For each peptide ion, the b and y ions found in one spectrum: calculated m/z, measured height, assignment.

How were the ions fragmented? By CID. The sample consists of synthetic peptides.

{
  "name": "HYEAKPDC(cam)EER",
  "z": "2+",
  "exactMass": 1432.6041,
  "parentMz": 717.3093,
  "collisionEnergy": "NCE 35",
  "Mz": [301.130, 304.162, 363.682, 430.172, 501.209, 502.727, 567.248, 593.235, 629.304, 630.253, 648.780, 708.262, 805.315, 841.384, 933.409, 1004.447, 1130.457, 1133.489, 1259.500, 1296.552],
  "rel_int": [320, 70, 20, 70, 200, 60, 20, 310, 290, 50, 440, 280, 1000, 160, 200, 350, 130, 540, 40, 70],
  "assignment": ["b2", "y2", "b6²⁺", "b3", "b4", "y8²⁺", "y9²⁺", "y4", "b5", "b10²⁺", "y10²⁺", "y5", "y6", "b7", "y7", "y8", "b9", "y9", "b10", "y10"]
}

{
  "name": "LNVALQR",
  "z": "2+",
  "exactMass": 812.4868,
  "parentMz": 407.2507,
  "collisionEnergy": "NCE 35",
  "Mz": [175.119, 228.134, 293.687, 303.178, 327.203, 350.709, 398.240, 416.262, 487.299, 511.324, 586.367, 639.382, 700.410],
  "rel_int": [70, 810, 40, 170, 460, 300, 690, 450, 1000, 60, 960, 40, 110],
  "assignment": ["y1", "b2", "y5²⁺", "y2", "b3", "y6²⁺", "b4", "y3", "y4", "b5", "y5", "b6", "y6"]
}

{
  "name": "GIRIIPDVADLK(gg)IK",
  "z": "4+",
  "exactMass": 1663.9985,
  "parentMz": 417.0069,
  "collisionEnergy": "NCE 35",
  "Mz": [171.113, 260.197, 277.195, 300.855, 308.213, 325.721, 327.214, 365.727, 371.549, 383.235, 401.245, 409.243, 432.769, 440.298, 450.779, 468.287, 469.277, 498.972, 502.335, 508.293, 525.801, 553.382, 556.819, 615.419, 703.412, 801.483],
  "rel_int": [10, 50, 300, 20, 20, 80, 20, 30, 1000, 40, 70, 10, 40, 70, 60, 10, 30, 30, 20, 70, 30, 310, 880, 10, 10, 10],
  "assignment": ["b2", "y2", "b5²⁺", "y7³⁺", "y4²⁺", "b6²⁺", "b3", "y5²⁺", "y9³⁺", "b7²⁺", "y6²⁺", "y10³⁺", "b8²⁺", "b4", "y7²⁺", "b9²⁺", "b12³⁺", "y12³⁺", "y3", "y8²⁺", "b10²⁺", "b5", "y9²⁺", "y4", "b12²⁺", "y6"]
}

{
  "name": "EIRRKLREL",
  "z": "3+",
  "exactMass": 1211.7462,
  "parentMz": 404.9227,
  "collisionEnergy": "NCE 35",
  "Mz": [278.172, 342.219, 399.235, 476.812, 530.330, 541.333, 542.359, 658.425],
  "rel_int": [43, 29, 1000, 29, 29, 43, 29, 43],
  "assignment": ["b4²⁺", "b5²⁺", "b3", "b7²⁺", "y4", "b8²⁺", "y8²⁺", "y5"]
}

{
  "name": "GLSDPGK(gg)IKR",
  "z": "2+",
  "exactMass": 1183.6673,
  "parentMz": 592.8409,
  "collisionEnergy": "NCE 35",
  "Mz": [175.119, 303.214, 358.232, 373.172, 406.759, 416.298, 464.272, 507.788, 527.246, 564.330, 658.436, 715.457, 769.384, 812.510, 882.468, 927.537, 1014.569],
  "rel_int": [10, 20, 20, 50, 1000, 20, 30, 80, 10, 20, 20, 20, 20, 300, 10, 10, 10],
  "assignment": ["y1", "y2", "y5²⁺", "b4", "y6²⁺", "y3", "y7²⁺", "y8²⁺", "b6", "y9²⁺", "y4", "y5", "b7", "y6", "b8", "y7", "y8"]
}

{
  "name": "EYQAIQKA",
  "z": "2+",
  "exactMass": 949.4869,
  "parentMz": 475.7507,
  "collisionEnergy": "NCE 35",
  "Mz": [218.150, 230.150, 293.113, 329.698, 346.208, 411.229, 421.172, 431.227, 459.293, 530.330, 605.293, 658.388, 733.352, 861.446],
  "rel_int": [130, 10, 20, 100, 440, 40, 30, 1000, 240, 170, 90, 60, 80, 20],
  "assignment": ["y2", "y4²⁺", "b2", "y6²⁺", "y3", "y7²⁺", "b3", "b7²⁺", "y4", "y5", "b5", "y6", "b6", "b7"]
}

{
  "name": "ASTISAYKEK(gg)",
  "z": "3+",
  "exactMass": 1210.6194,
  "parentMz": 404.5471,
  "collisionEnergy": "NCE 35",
  "Mz": [131.081, 159.076, 259.650, 260.124, 261.156, 341.182, 373.208, 376.701, 390.198, 411.721, 420.217, 460.240, 476.243, 476.759, 518.293, 527.282, 531.277, 570.798, 681.357, 752.394, 839.426],
  "rel_int": [70, 190, 10, 20, 50, 110, 340, 70, 50, 20, 250, 20, 30, 320, 150, 1000, 180, 210, 90, 40, 180],
  "assignment": ["y1²⁺", "b2", "y3²⁺", "b3", "y1", "y4²⁺", "b4", "y5²⁺", "y2", "b8²⁺", "y6²⁺", "b5", "b9²⁺", "y7²⁺", "y3", "y8²⁺", "b6", "y9²⁺", "y4", "y5", "y6"]
}

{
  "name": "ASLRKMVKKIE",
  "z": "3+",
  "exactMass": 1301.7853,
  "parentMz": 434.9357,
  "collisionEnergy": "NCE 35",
  "Mz": [148.060, 159.076, 195.123, 214.634, 259.171, 261.145, 272.160, 278.682, 308.705, 344.202, 374.225, 389.239, 393.736, 428.262, 457.784, 516.323, 517.334, 521.831, 556.357, 572.865, 578.373, 616.403, 687.397, 747.443, 786.465, 914.560],
  "rel_int": [160, 60, 20, 50, 30, 130, 20, 20, 140, 260, 320, 220, 160, 150, 220, 90, 460, 470, 390, 490, 530, 1000, 100, 50, 60, 50],
  "assignment": ["y1", "b2", "y3²⁺", "b4²⁺", "y4²⁺", "y2", "b3", "b5²⁺", "y5²⁺", "b6²⁺", "y6²⁺", "y3", "b7²⁺", "b4", "b8²⁺", "y8²⁺", "y4", "b9²⁺", "b5", "y9²⁺", "b10²⁺", "y5", "b6", "y6", "b7", "b8"]
}

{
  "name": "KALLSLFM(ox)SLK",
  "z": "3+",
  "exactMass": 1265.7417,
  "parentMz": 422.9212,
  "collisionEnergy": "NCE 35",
  "Mz": [130.602, 147.113, 247.636, 257.173, 260.197, 313.223, 321.170, 347.229, 377.712, 387.250, 426.307, 460.767, 477.770, 494.264, 504.283, 513.340, 560.825, 569.831, 626.424, 641.333, 754.417, 773.492],
  "rel_int": [20, 50, 10, 60, 20, 130, 590, 100, 250, 110, 30, 120, 10, 370, 50, 430, 70, 10, 390, 1000, 50, 10],
  "assignment": ["y2²⁺", "y1", "y4²⁺", "b5²⁺", "y2", "b3", "y5²⁺", "y3", "y6²⁺", "b7²⁺", "b4", "b8²⁺", "y8²⁺", "y4", "b9²⁺", "b5", "b10²⁺", "y10²⁺", "b6", "y5", "y6", "b7"]
}

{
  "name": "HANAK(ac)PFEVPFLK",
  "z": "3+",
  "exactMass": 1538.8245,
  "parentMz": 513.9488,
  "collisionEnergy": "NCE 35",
  "Mz": [209.103, 282.648, 331.174, 394.183, 404.709, 469.230, 488.779, 504.318, 564.289, 603.386, 640.825, 697.367, 732.429, 808.410, 879.497, 937.453, 976.550],
  "rel_int": [20, 340, 40, 40, 100, 130, 1000, 100, 610, 130, 10, 60, 120, 10, 40, 10, 460],
  "assignment": ["b2", "b5²⁺", "b6²⁺", "b4", "b7²⁺", "b8²⁺", "y8²⁺", "y4", "b5", "y5", "b11²⁺", "b12²⁺", "y6", "b7", "y7", "b8", "y8"]
}

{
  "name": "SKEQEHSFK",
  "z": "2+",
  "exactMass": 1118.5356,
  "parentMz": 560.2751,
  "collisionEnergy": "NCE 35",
  "Mz": [216.134, 294.181, 345.177, 381.213, 413.688, 452.712, 473.235, 487.222, 516.759, 518.272, 602.278, 647.315, 739.337, 775.373, 826.369, 904.416, 973.437],
  "rel_int": [220, 100, 140, 270, 40, 40, 110, 110, 230, 310, 110, 190, 280, 380, 180, 1000, 350],
  "assignment": ["b2", "y2", "b3", "y3", "b7²⁺", "y7²⁺", "b4", "b8²⁺", "y8²⁺", "y4", "b5", "y5", "b6", "y6", "b7", "y7", "b8"]
}

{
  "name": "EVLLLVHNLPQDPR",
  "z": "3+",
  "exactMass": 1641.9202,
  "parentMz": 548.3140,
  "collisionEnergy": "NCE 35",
  "Mz": [175.119, 229.118, 272.172, 306.659, 342.202, 363.201, 387.199, 455.286, 459.774, 488.752, 515.257, 516.316, 538.286, 564.842, 568.370, 594.828, 612.310, 628.872, 651.370, 667.439, 686.385, 707.912, 734.912, 757.446, 804.498, 918.541, 1031.625],
  "rel_int": [50, 40, 760, 270, 70, 10, 40, 40, 30, 160, 110, 120, 710, 20, 30, 1000, 830, 30, 280, 20, 240, 290, 10, 30, 60, 70, 130],
  "assignment": ["y1", "b2", "y2", "y5²⁺", "b3", "y6²⁺", "y3", "b4", "b8²⁺", "y8²⁺", "y4", "b9²⁺", "y9²⁺", "b10²⁺", "b5", "y10²⁺", "y5", "b11²⁺", "y11²⁺", "b6", "b12²⁺", "y12²⁺", "b13²⁺", "y13²⁺", "b7", "b8", "b9"]
}

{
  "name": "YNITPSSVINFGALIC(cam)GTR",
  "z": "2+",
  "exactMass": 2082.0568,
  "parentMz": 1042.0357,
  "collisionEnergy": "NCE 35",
  "Mz": [333.188, 391.198, 492.245, 493.219, 497.761, 589.298, 606.303, 611.324, 660.858, 676.330, 704.374, 719.387, 747.890, 763.362, 790.424, 796.417, 846.941, 847.445, 862.430, 903.483, 960.504, 975.515, 994.514, 1089.557, 1108.557, 1221.641, 1236.626, 1293.647, 1320.709, 1364.684, 1407.741, 1477.769, 1494.773, 1590.853, 1591.826, 1692.874, 1750.883, 1807.905, 1908.952],
  "rel_int": [25, 50, 188, 288, 62, 25, 225, 75, 38, 50, 25, 213, 62, 100, 137, 737, 350, 663, 112, 225, 112, 188, 325, 62, 538, 538, 175, 88, 112, 88, 100, 125, 75, 88, 1000, 150, 62, 25, 38],
  "assignment": ["y3", "b3", "b4", "y4", "y9²⁺", "b5", "y5", "y11²⁺", "y12²⁺", "b6", "y13²⁺", "y6", "y14²⁺", "b7", "y7", "y15²⁺", "y16²⁺", "y8", "b8", "y17²⁺", "y18²⁺", "b9", "y9", "b10", "y10", "y11", "b11", "b12", "y12", "b13", "y13", "b14", "y14", "b15", "y15", "y16", "b16", "b17", "b18"]
}

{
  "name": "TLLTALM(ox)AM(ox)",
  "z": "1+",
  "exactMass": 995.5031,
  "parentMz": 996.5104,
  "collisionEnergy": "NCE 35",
  "Mz": [384.126, 497.210, 500.308, 568.247, 613.392, 669.295, 760.427, 782.379, 831.464, 895.463],
  "rel_int": [373, 448, 60, 328, 239, 567, 657, 642, 1000, 30],
  "assignment": ["y3", "y4", "b5", "y5", "b6", "y6", "b7", "y7", "b8", "y8"]
}